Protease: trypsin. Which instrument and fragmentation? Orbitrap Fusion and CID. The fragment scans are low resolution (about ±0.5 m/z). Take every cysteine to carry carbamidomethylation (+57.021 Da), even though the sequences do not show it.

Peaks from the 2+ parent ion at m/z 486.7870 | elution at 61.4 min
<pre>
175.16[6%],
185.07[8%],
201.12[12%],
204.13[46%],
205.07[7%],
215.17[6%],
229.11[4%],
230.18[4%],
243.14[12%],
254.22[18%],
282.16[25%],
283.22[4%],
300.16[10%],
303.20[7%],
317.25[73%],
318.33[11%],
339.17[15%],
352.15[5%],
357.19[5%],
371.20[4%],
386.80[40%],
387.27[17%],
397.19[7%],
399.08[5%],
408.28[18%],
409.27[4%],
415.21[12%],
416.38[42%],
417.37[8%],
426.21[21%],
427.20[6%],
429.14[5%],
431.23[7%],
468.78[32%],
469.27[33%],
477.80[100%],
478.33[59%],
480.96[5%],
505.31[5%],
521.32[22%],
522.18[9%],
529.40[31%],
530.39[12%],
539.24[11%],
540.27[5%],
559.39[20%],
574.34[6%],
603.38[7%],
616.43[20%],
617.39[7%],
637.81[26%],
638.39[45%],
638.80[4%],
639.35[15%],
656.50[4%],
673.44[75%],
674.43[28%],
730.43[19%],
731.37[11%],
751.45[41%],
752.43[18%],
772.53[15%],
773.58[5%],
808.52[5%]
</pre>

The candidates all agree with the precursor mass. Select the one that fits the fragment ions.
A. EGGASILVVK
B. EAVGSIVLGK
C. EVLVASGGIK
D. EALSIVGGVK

B fits best. Ion matches (b and y): 0 for A, 12 for B, 3 for C and 5 for D.

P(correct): 99%
Fragment assignments:
- precursor-H2O²⁺, 477.80
- y7, 673.44
- y3, 317.25
- y2, 204.13
- b7-H2O, 638.39
- y4, 416.38
- b8-H2O, 751.45
- y8²⁺, 386.80
- y5, 529.40
- y7+i, 674.43
- b3-H2O, 282.16
- b5-H2O, 426.21
- y6, 616.43
- b8-H2O+i, 752.43
- y8, 772.53
- b4-H2O, 339.17
- b2, 201.12
- y5+i, 530.39
- b6-H2O, 539.24
- b3, 300.16
- y4+i, 417.37
- y6+i, 617.39
- b5-H2O+i, 427.20
- b9-H2O, 808.52
- b4, 357.19
- b6-H2O+i, 540.27
- y8+i, 773.58